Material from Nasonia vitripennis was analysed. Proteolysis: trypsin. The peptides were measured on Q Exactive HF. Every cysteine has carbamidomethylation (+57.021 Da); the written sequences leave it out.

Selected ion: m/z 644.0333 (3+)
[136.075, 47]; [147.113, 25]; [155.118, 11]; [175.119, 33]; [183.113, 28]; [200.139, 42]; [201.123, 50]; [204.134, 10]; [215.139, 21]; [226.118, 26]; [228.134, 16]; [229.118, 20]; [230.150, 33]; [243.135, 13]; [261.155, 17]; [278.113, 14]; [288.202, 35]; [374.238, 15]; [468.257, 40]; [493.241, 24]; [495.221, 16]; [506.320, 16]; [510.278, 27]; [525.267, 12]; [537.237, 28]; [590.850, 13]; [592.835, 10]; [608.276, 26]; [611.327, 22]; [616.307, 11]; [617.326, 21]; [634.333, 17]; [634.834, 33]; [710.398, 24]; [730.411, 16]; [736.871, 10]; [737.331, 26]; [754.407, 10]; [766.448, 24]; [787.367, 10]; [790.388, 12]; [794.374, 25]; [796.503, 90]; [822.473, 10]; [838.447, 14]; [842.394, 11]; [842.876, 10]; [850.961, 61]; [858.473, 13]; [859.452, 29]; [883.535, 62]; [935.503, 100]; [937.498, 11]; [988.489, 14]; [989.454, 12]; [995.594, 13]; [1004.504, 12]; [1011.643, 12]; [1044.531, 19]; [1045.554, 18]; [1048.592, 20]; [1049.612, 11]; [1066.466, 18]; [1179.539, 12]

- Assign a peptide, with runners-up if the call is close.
  TKGPDAALKLPQVTPHTR - 0.99

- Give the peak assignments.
  m/z 175.119: y1
m/z 230.150: b2
m/z 468.257: y8^2
m/z 510.278: y4
m/z 611.327: y5
m/z 710.398: y6
m/z 754.407: b8
m/z 822.473: y15^2
m/z 838.447: y7
m/z 850.961: y16^2
m/z 935.503: y8
m/z 995.594: b10
m/z 1048.592: y9

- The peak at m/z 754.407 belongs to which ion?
  Identity of m/z 754.407: b8 - the first 8 residues (TKGPDAAL), charge 1+.

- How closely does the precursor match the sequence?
  Theoretical m/z 644.0338; mass error -0.8 ppm.

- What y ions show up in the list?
  y1, y4, y5, y6, y7, y8, y9, y15 and y16.

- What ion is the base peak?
  Peak m/z 935.503 -> y8: the last 8 residues (PQVTPHTR), charge 1+.